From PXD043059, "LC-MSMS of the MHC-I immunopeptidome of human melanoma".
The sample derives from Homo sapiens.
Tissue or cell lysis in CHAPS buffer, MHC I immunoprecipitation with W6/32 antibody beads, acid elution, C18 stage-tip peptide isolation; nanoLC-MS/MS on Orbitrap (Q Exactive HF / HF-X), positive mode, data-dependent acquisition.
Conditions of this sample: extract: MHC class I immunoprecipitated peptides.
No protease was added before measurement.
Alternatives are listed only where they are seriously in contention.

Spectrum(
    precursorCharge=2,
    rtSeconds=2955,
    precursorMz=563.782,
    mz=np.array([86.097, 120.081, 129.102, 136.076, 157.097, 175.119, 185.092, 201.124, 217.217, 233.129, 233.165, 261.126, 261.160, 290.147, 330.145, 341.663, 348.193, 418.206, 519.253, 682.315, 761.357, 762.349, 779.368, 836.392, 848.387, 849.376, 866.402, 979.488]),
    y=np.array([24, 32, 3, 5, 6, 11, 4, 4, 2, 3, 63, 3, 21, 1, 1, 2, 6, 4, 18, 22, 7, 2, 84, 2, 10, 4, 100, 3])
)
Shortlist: {"FISPYTQDR": "99%"}
Theoretical neutral mass: 1125.5455 Da
Matched intensity: 98%
Cleavages seen: 8 of 8
Organism: Homo sapiens
Order not fixed by the main ion series: none
Ions assigned: {"imm L/I": 86.097, "imm F": 120.081, "imm Y": 136.076, "internal SP-28": 157.097, "y1": 175.119, "internal SP": 185.092, "internal IS": 201.124, "internal PY-28": 233.129, "a2": 233.165, "internal PY": 261.126, "b2": 261.160, "y2": 290.147, "y5^2": 341.663, "b3": 348.193, "y3": 418.206, "y4": 519.253, "y5": 682.315, "y6-18": 761.357, "y6-17": 762.349, "y6": 779.368, "y7-18": 848.387, "y7-17": 849.376, "y7": 866.402, "y8": 979.488}